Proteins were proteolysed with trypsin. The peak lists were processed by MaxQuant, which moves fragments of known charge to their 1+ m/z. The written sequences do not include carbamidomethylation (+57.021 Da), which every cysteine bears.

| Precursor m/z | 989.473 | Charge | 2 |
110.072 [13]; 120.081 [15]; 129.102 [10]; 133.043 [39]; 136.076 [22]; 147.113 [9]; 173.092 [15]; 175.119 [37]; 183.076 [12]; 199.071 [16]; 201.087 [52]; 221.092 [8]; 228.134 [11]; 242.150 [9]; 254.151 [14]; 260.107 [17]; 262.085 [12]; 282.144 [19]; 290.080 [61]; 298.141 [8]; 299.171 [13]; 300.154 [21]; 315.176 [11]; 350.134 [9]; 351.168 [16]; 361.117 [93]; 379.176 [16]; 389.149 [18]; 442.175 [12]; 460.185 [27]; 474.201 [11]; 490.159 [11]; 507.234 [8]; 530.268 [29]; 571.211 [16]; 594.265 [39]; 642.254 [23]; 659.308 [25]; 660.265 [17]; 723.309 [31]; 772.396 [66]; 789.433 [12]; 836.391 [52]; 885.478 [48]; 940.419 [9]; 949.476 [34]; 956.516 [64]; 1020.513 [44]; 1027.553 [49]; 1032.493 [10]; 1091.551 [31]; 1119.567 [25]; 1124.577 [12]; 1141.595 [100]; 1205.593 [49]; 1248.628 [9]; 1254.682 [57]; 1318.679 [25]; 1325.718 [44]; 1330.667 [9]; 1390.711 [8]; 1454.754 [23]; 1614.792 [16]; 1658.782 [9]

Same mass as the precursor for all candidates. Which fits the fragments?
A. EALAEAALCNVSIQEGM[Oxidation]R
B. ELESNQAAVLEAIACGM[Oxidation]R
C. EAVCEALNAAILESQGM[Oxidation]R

Result: C, EAVCEALNAAILESQGM[Oxidation]R. b and y ions matched in the spectrum: 4 for A, 2 for B and 15 for C.

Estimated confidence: 99%
Peak labels: 175.119 = y1 | 379.176 = y3 | 507.234 = y4 | 594.265 = y5 | 723.309 = y6 | 836.391 = y7 | 949.476 = y8 | 1020.513 = y9 | 1091.551 = y10 | 1205.593 = y11 | 1318.679 = y12 | 201.087 = b2 | 300.154 = b3 | 460.185 = b4 | 660.265 = b6 | 315.176 = y3-CH4SO | 530.268 = y5-CH4SO | 659.308 = y6-CH4SO | 772.396 = y7-CH4SO | 885.478 = y8-CH4SO | 956.516 = y9-CH4SO | 1027.553 = y10-CH4SO | 1141.595 = y11-CH4SO | 1254.682 = y12-CH4SO | 1325.718 = y13-CH4SO | 1454.754 = y14-CH4SO | 1614.792 = y15-CH4SO | 183.076 = b2-H2O | 282.144 = b3-H2O | 442.175 = b4-H2O | 642.254 = b6-H2O | 940.419 = b9-H2O | 173.092 = a2 | 299.171 = int ALN | 361.117 = int CEA | 389.149 = int VCE | 474.201 = int CEAL | 133.043 = immonium C(cam)